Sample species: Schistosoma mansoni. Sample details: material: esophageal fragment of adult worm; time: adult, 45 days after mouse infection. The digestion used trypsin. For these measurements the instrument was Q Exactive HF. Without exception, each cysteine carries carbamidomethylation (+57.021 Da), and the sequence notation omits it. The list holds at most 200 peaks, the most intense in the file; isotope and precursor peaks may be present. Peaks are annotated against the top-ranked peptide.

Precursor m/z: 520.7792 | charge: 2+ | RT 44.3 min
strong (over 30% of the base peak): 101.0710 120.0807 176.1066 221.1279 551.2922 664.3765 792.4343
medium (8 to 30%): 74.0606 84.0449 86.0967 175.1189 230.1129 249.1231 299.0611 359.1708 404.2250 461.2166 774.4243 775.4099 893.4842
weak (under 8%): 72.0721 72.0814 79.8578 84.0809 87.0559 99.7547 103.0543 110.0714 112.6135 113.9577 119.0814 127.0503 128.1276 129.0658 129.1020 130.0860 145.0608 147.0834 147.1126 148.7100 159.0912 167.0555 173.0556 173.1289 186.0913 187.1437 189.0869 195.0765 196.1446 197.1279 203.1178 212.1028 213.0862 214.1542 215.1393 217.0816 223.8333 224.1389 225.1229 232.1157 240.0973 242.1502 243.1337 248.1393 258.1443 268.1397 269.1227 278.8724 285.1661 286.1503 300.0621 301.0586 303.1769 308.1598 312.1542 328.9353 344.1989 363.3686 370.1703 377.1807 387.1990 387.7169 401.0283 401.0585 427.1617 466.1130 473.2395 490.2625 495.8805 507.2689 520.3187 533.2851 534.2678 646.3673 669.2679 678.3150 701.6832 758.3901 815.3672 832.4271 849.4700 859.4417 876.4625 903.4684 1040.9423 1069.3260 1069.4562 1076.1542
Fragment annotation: 175.1189 y1 +R | 303.1769 y2 +Q | 404.2250 y3 +T | 551.2922 y4 +F | 664.3765 y5 +L | 792.4343 y6 +Q | 893.4842 y7 +T | 249.1231 b2 +FT | 377.1807 b3 +Q | 490.2625 b4 +L | 285.1661 y2-H2O | 286.1503 y2-NH3 | 387.1990 y3-NH3 | 533.2851 y4-H2O | 534.2678 y4-NH3 | 646.3673 y5-H2O | 774.4243 y6-H2O | 775.4099 y6-NH3 | 387.7169 y6-H2O++ | 876.4625 y7-NH3 | 359.1708 b3-H2O | 473.2395 b4-NH3 | 221.1279 a2 | 212.1028 internal TQ-H2O | 214.1542 internal QL-CO | 230.1129 internal TQ | 242.1502 internal QL | 74.0606 imm(T) | 84.0449 imm(Q-NH3) | 86.0967 imm(L/I) | 101.0710 imm(Q) | 120.0807 imm(F)
Interpretation: FTQLFTQR
P(correct): 0.99
Molecular formula: C48H73N13O13 | Calculated mass: 1039.5451 Da | Precursor error: -1.2 ppm | Matched intensity: 75% | Bond coverage: 7 of 7 | Precursor neutral mass: 1039.544 Da